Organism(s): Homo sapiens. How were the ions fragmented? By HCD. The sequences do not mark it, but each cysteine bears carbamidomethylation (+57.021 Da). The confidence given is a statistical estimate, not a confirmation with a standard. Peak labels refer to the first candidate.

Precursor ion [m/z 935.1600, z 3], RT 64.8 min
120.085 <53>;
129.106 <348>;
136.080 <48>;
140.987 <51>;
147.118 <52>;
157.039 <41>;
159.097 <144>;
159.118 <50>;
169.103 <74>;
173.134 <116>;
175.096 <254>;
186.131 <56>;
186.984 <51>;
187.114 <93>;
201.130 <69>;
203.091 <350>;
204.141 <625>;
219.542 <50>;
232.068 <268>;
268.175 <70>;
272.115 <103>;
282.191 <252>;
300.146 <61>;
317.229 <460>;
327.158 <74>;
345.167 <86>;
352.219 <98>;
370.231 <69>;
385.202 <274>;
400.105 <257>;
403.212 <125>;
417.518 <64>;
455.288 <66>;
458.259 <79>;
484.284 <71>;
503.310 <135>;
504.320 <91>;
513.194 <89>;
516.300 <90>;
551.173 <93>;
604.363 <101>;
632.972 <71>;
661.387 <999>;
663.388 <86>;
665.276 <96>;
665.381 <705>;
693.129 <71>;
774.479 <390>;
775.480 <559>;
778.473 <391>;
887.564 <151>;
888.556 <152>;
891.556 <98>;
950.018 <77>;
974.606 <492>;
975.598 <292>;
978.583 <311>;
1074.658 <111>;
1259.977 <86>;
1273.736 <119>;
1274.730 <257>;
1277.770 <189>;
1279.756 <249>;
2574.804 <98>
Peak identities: none made
Possible identities:
1. SGRLNPNLYDNGKVCVSLLGTWIGK[Acetyl] (confidence 45%)
2. [Acetyl]-SGRLNPNLYDNGKVCVSLLGTWIGK (confidence 5%)
3. RNIMALRNHLVSSTPATDYFLQQK (confidence 5%)
Observed mass: 2802.458 Da